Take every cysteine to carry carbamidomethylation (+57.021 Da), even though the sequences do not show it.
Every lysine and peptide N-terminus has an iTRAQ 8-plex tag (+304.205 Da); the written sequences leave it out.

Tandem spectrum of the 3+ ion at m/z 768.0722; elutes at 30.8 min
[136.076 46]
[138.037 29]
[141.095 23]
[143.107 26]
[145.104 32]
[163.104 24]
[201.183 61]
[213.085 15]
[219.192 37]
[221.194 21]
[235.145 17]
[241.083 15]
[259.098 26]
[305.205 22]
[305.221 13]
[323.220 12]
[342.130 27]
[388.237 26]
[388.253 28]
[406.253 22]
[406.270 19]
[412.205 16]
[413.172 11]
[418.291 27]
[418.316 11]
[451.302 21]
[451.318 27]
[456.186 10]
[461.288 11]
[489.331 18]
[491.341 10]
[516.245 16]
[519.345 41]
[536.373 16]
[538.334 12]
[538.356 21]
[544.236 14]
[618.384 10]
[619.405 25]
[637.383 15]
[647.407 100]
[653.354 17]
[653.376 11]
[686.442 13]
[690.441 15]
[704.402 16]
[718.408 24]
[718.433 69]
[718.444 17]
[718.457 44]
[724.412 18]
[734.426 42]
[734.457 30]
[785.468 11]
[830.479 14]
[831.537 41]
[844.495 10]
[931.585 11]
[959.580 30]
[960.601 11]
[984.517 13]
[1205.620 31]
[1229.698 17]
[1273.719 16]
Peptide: LAQSVTDGELEMADSK
Estimated probability: 90%
Mods: only the fixed ones; Chemical formula: C83[13C]14H164N24[15N]2O35S; Precursor error: -1.6 ppm; Matched intensity: 12%
Peak labels: 1205.620 is b9 | 451.318 is y1 | 418.291 is b1 | 538.356 is y2 | 724.412 is y4 | 489.331 is b2 | 984.517 is y6 | 653.376 is y3 | 785.468 is b5-H2O

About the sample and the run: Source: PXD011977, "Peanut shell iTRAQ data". Sample: Arachis hypogaea. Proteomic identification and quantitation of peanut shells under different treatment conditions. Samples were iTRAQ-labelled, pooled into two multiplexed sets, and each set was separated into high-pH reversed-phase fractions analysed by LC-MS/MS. Recorded for this sample: run type: fraction series; material: shell; extract: high-pH reversed-phase peptide fraction; itraq channels: mixed treatment conditions. Cleaved with trypsin. MS/MS acquired on TripleTOF 5600.